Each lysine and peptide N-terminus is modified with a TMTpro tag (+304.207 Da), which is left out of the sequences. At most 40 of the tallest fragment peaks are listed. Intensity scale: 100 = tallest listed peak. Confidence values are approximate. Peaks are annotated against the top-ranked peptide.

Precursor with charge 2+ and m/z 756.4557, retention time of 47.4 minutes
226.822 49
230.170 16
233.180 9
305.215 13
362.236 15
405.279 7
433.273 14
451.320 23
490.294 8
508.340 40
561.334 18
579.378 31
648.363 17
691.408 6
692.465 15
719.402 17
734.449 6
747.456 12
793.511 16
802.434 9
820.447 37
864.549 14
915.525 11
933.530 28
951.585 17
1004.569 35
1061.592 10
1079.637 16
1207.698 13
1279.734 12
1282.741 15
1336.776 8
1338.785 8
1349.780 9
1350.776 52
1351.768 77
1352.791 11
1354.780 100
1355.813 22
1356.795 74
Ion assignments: 451.320 y_1, 508.340 y_2, 579.378 y_3, 692.465 y_4, 793.511 y_5, 864.549 y_6, 951.585 y_7, 1079.637 y_9, 362.236 b_1, 433.273 b_2, 490.294 b_3, 561.334 b_4, 648.363 b_5, 719.402 b_6, 820.447 b_7, 933.530 b_8, 1004.569 b_9, 1061.592 b_10, 802.434 b_7-H2O, 915.525 b_8-H2O, 405.279 a_2, 691.408 a_6, 747.456 precursor-H2O 2+, 305.215 intact tag
Suggested sequence: GAGASATLAGK
Confidence in the match: almost certain
Modified residues: only the fixed ones
Chemical formula: C53[13C]14H116N14[15N]4O20
Calculated mass: 1510.8964 Da
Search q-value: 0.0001
Protein: Large ribosomal subunit protein uL2 (rplB, Q6MJ17)
Residues: 157-167
Species: Bdellovibrio bacteriovorus
Observed mass: 1510.897 Da

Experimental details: The material is from Bdellovibrio bacteriovorus HD100. Sample details: strain: HD100 and K-12 MG1655; material: cell pellet; genotype: wild type; medium: Ca/HEPES buffer. Protein cleavage by trypsin. The mass spectrometer was Orbitrap Fusion Lumos.